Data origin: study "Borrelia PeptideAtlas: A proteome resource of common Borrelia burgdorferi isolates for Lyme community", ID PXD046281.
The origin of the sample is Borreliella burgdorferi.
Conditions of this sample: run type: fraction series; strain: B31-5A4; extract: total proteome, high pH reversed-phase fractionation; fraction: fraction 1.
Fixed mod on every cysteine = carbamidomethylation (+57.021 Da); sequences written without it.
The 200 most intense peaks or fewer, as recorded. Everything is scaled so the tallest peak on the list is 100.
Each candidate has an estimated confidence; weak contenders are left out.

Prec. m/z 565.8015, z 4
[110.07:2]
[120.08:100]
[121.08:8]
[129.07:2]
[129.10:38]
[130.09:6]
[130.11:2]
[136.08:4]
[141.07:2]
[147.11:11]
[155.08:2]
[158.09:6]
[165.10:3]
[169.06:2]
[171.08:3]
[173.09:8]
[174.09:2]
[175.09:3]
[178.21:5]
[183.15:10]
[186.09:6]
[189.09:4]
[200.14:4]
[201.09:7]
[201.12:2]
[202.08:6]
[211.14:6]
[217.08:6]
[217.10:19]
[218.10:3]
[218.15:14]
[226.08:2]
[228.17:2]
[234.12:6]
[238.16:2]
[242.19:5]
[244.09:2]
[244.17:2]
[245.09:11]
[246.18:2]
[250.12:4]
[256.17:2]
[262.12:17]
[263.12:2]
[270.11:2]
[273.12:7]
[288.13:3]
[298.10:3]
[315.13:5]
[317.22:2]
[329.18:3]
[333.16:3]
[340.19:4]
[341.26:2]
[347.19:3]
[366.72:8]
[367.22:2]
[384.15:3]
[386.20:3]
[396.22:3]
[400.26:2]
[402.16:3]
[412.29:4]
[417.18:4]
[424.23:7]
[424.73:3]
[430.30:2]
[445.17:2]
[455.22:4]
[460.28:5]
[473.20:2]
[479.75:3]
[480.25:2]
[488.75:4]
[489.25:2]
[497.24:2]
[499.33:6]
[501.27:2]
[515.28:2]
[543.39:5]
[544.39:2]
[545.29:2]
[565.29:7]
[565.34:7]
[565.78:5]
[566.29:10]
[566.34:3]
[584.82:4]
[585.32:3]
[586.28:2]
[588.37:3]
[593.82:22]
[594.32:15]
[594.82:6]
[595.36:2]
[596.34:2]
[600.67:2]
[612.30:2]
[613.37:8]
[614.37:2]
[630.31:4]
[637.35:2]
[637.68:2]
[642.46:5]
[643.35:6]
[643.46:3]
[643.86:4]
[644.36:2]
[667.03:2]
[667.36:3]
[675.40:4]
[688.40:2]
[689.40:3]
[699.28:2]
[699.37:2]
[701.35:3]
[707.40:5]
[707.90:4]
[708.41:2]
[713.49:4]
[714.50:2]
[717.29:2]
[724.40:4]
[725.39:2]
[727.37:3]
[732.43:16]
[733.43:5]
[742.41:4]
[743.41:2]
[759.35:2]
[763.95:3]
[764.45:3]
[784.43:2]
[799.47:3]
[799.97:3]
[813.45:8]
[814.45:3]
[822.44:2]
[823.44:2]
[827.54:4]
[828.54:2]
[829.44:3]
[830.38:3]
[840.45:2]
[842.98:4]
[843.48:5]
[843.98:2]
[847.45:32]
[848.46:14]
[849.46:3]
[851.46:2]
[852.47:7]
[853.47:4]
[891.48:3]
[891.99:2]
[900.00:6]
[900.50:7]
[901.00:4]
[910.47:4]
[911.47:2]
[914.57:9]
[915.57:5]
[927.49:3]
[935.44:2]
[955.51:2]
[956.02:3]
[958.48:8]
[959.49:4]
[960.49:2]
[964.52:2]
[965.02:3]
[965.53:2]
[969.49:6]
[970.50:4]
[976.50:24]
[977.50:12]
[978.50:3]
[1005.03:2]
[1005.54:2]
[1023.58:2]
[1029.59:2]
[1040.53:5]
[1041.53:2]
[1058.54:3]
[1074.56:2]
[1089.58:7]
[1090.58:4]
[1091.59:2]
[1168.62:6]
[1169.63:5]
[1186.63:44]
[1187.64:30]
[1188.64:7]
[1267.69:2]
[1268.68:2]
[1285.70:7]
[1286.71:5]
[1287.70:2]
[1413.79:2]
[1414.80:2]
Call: FNAENSAIKVPLEN(deam)GSKIEAK (0.99)
Mods: deamidation on N14; Elemental formula: C99H162N26O34; Theoretical neutral mass: 2259.1747 Da; Intensity explained: 69%; Bond coverage: 19 of 20; Residues the ladder does not order: F1-N2
Matched peaks: 120.08 F immonium; 121.08 F immonium M+1; 129.10 y1-H2O; 130.09 y1-NH3; 130.11 y1-H2O M+1; 147.11 y1; 158.09 internal-NA-CO; 173.09 internal-AE-CO; 174.09 internal-NS-CO; 183.15 internal-PL-CO; 186.09 internal-NA; 200.14 y2-H2O; 201.09 internal-AE; 201.12 y2-NH3; 202.08 internal-NS; 211.14 internal-PL; 218.15 y2; 226.08 internal-EN-H2O; 228.17 internal-KV; 234.12 a2; 242.19 internal-IK; 244.09 internal-EN; 245.09 b2-NH3; 262.12 b2; 263.12 b2 M+1; 273.12 internal-NSA; 315.13 internal-NAE; 329.18 y3-H2O; 333.16 b3; 340.19 internal-PLE; 341.26 internal-IKV; 347.19 y3; 366.72 y7^2; 367.22 y7^2 M+1; 386.20 internal-NSAI; 396.22 y11^3; 400.26 internal-SAIK; 402.16 internal-AENS; 412.29 internal-AIKV; 424.23 y8^2; 424.73 y8^2 M+1; 445.17 b4-NH3; 455.22 internal-PLEN(deam); 460.28 y4; 488.75 y9^2; 489.25 y9^2 M+1; 545.29 y10^2; 584.82 y11-H2O^2; 585.32 y11-H2O^2 M+1; 588.37 y5; 593.82 y11^2; 594.32 y11^2 M+1; 594.82 y11^2 M+2; 643.35 y12^2; 643.86 y12^2 M+1; 644.36 y12^2 M+2; 667.03 y19^3; 667.36 y19^3 M+1; 675.40 y6; 707.40 y13^2; 707.90 y13^2 M+1; 708.41 y13^2 M+2; 717.29 b7-NH3; 732.43 y7; 733.43 y7 M+1; 763.95 y14^2; 764.45 y14^2 M+1; 799.47 y15^2; 799.97 y15^2 M+1; 829.44 y8-H2O; 842.98 y16^2; 843.48 y16^2 M+1; 843.98 y16^2 M+2; 847.45 y8; 848.46 y8 M+1; 849.46 y8 M+2; 891.48 y17-NH3^2; 891.99 y17-NH3^2 M+1; 900.00 y17^2; 900.50 y17^2 M+1; 901.00 y17^2 M+2; 955.51 y18-H2O^2; 956.02 y18-NH3^2; 964.52 y18^2; 965.02 y18^2 M+1; 965.53 y18^2 M+2; 976.50 y9; 977.50 y9 M+1; 978.50 y9 M+2; 1074.56 b10; 1089.58 y10; 1090.58 y10 M+1; 1091.59 y10 M+2; 1168.62 y11-H2O; 1169.63 y11-H2O M+1; 1186.63 y11; 1187.64 y11 M+1; 1188.64 y11 M+2; 1285.70 y12; 1286.71 y12 M+1; 1287.70 y12 M+2